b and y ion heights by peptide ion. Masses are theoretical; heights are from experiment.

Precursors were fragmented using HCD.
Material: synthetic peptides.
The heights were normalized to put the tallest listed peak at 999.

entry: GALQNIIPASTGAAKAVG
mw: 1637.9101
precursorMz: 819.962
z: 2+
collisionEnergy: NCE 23
moz: [129.066, 175.108, 242.150, 246.145, 370.208, 374.240, 445.277, 465.256, 484.251, 516.314, 573.336, 597.336, 674.383, 697.394, 699.391, 710.420, 732.912, 755.933, 761.415, 782.446, 807.472, 832.452, 878.509, 929.505, 965.541, 1042.589, 1066.589, 1123.611, 1155.673, 1194.648, 1265.685, 1269.716, 1393.780, 1397.775, 1464.817]
rel: [2, 4, 138, 9, 67, 41, 25, 11, 76, 7, 33, 311, 28, 8, 60, 323, 75, 33, 40, 142, 9, 21, 19, 999, 8, 377, 8, 4, 73, 19, 15, 104, 4, 15, 4]
annotation: ["b2", "y2", "b3", "y3", "b4", "y4", "y5", "y11++", "b5", "y6", "y7", "b6", "y8", "b15++", "y15++", "b7", "b16++", "y16++", "y9", "b17++", "b8", "y10", "b9", "y11", "b10", "y12", "b11", "b12", "y13", "b13", "b14", "y14", "b15", "y15", "b16"]

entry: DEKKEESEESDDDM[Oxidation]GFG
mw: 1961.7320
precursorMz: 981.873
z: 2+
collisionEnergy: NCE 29
moz: [223.108, 427.165, 501.267, 542.192, 630.309, 657.218, 711.281, 759.352, 768.795, 842.312, 846.384, 859.277, 859.839, 870.823, 924.360, 944.357, 975.427, 1104.469, 1306.528, 1421.555, 1536.582]
rel: [378, 261, 190, 326, 571, 280, 392, 737, 999, 513, 243, 332, 286, 636, 303, 432, 608, 726, 403, 566, 783]
annotation: ["y2", "y4", "b4", "y5", "b5", "y6", "b12++", "b6", "b13++", "b14++", "b7", "y8", "y15++", "b15++", "y16++", "b16++", "b8", "b9", "b11", "b12", "b13"]

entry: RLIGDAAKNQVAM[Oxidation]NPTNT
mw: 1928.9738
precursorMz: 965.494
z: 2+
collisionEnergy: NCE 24
moz: [234.108, 270.192, 335.156, 383.277, 432.209, 440.298, 546.252, 555.325, 626.362, 692.872, 697.399, 749.893, 764.324, 798.420, 825.494, 848.944, 863.393, 905.965, 939.537, 991.451, 1067.596, 1105.494, 1166.664, 1233.589, 1237.701, 1304.626, 1375.663, 1384.737, 1498.779]
rel: [50, 43, 24, 131, 893, 19, 270, 661, 80, 71, 183, 500, 217, 129, 277, 420, 87, 999, 124, 52, 156, 83, 403, 57, 224, 34, 233, 203, 325]
annotation: ["y2", "b2", "y3", "b3", "y4", "b4", "y5", "b5", "b6", "b13++", "b7", "b14++", "y7", "b15++", "b8", "b16++", "y8", "b17++", "b9", "y9", "b10", "y10", "b11", "y11", "b12", "y12", "y13", "b13", "b14"]

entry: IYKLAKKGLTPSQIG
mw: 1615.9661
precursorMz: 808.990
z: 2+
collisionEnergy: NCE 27
moz: [189.123, 277.155, 317.182, 405.250, 501.267, 518.334, 558.861, 589.371, 602.314, 670.917, 714.932, 717.466, 752.448, 771.474, 845.561, 900.515, 1015.666, 1028.610, 1099.647, 1116.714, 1212.731, 1340.826, 1428.857]
rel: [55, 150, 80, 131, 477, 285, 71, 197, 172, 321, 999, 137, 182, 942, 128, 141, 235, 163, 383, 537, 259, 118, 69]
annotation: ["y2", "b2", "y3", "b3", "y5", "b4", "b10++", "b5", "y6", "y13++", "b13++", "b6", "y14++", "b14++", "b7", "y9", "b9", "y10", "y11", "b10", "y12", "y13", "b13"]

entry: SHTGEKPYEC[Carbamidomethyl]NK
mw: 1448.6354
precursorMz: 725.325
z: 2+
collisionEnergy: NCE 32
moz: [225.098, 261.156, 326.146, 421.186, 512.210, 613.280, 640.305, 681.809, 810.345, 938.440, 1124.504, 1225.552]
rel: [999, 91, 210, 131, 141, 127, 138, 66, 463, 114, 326, 361]
annotation: ["b2", "y2", "b3", "y3", "b5", "y10++", "b6", "y11++", "y6", "y7", "y9", "y10"]

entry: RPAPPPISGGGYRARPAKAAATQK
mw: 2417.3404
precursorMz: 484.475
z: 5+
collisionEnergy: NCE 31
moz: [147.113, 211.629, 254.161, 260.156, 275.171, 308.682, 325.198, 376.219, 422.251, 447.256, 459.918, 515.958, 518.293, 519.304, 534.966, 544.302, 563.976, 589.330, 601.671, 610.680, 634.022, 634.359, 634.881, 666.373, 845.461, 885.515, 902.003, 950.529, 951.034]
rel: [101, 193, 69, 150, 15, 33, 999, 17, 202, 18, 6, 5, 12, 15, 36, 11, 312, 14, 189, 23, 559, 588, 7, 138, 42, 8, 14, 9, 10]
annotation: ["y1", "b4++", "b2", "b5++", "y2", "b6++", "b3", "y3", "b4", "y4", "b14+++", "y15+++", "y5", "b5", "y16+++", "b16+++", "y17+++", "y6", "y18+++", "b18+++", "y19+++", "b19+++", "y12++", "y20+++", "y17++", "y9", "y18++", "y19++", "b19++"]

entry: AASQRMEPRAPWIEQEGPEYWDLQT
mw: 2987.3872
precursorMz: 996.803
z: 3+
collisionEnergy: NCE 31
moz: [120.066, 230.114, 248.124, 323.160, 358.172, 361.208, 514.259, 514.273, 549.777, 598.304, 662.314, 747.885, 774.356, 812.407, 825.378, 876.436, 940.957, 969.468, 1017.994, 1051.473, 1082.516, 1164.047, 1257.087, 1314.600, 1316.118, 1371.142, 1435.172]
rel: [59, 531, 304, 12, 10, 51, 73, 73, 51, 14, 40, 240, 273, 338, 15, 242, 583, 437, 20, 15, 924, 480, 193, 999, 237, 201, 15]
annotation: ["y1", "b3", "y2", "b6++", "b4", "y3", "b9++", "b5", "b10++", "b11++", "y5", "b13++", "b7", "b14++", "y6", "b15++", "b16++", "b17++", "b18++", "y8", "b19++", "b20++", "b21++", "b22++", "y21++", "b23++", "b24++"]

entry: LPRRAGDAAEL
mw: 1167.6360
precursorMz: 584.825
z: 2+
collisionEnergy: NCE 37
moz: [132.102, 211.144, 261.145, 326.206, 367.245, 383.720, 419.238, 454.757, 479.757, 519.278, 523.346, 528.283, 766.432, 802.405, 1055.559]
rel: [47, 6, 13, 15, 12, 701, 49, 53, 10, 190, 10, 999, 9, 20, 6]
annotation: ["y1", "b2", "y2", "b6++", "b3", "b7++", "b8++", "b9++", "y9++", "b10++", "b4", "y10++", "b7", "y8", "y10"]

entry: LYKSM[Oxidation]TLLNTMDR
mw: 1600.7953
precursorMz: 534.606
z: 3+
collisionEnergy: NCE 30
moz: [175.119, 277.155, 290.146, 370.686, 375.184, 421.186, 427.228, 522.234, 636.277, 639.317, 663.331, 740.365, 744.863, 749.361, 853.449, 862.445, 963.493, 966.533, 1197.560]
rel: [197, 70, 36, 131, 17, 150, 45, 326, 999, 49, 224, 371, 199, 734, 236, 65, 19, 20, 44]
annotation: ["y1", "b2", "y2", "b6++", "y6++", "y3", "b7++", "y4", "y5", "b5", "y11++", "b6", "y12++", "y6", "b7", "y7", "y8", "b8", "y10"]

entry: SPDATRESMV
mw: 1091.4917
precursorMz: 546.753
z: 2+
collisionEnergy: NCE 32
moz: [118.086, 185.092, 249.127, 300.119, 371.156, 379.177, 422.693, 503.237]
rel: [476, 999, 319, 716, 122, 775, 262, 677]
annotation: ["y1", "b2", "y2", "b3", "b4", "b7++", "b8++", "y9++"]